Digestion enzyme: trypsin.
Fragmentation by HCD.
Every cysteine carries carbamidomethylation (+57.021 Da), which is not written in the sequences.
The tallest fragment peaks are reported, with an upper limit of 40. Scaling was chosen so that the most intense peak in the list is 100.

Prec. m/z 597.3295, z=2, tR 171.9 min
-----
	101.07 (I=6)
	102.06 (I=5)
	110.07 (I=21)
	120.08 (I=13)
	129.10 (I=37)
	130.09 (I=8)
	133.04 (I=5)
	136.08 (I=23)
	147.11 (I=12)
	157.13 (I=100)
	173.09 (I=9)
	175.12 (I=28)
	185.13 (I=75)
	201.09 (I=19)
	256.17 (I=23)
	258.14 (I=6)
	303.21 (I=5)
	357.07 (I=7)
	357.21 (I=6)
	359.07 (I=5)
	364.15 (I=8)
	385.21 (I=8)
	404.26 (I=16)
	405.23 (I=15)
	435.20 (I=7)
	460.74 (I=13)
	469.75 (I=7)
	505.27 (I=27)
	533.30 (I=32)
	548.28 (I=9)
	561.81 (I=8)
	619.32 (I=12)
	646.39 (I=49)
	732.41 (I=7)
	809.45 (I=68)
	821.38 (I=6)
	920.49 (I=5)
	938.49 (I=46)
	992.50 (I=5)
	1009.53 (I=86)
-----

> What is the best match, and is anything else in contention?
  ALAEYLETKR [0.99]

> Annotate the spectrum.
102.06 immonium E, 136.08 immonium Y, 157.13 a2, 173.09 int. AE-CO, 175.12 y1, 185.13 b2, 201.09 int. AE, 256.17 b3, 303.21 y2, 357.21 a4, 364.15 int. AEY, 385.21 b4, 404.26 y3, 405.23 y6^2, 460.74 y7-H2O^2, 469.75 y7^2, 505.27 y8^2, 533.30 y4, 561.81 y9^2, 646.39 y5, 809.45 y6, 920.49 y7-H2O, 938.49 y7, 992.50 y8-NH3, 1009.53 y8

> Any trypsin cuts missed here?
Yes, 1; the enzyme did not cut after K9.

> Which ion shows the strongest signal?
The annotation at m/z 157.13 is a2, which stands for the first 2 residues (AL), charge 1+, minus CO.

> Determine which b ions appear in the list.
b2, b3 and b4.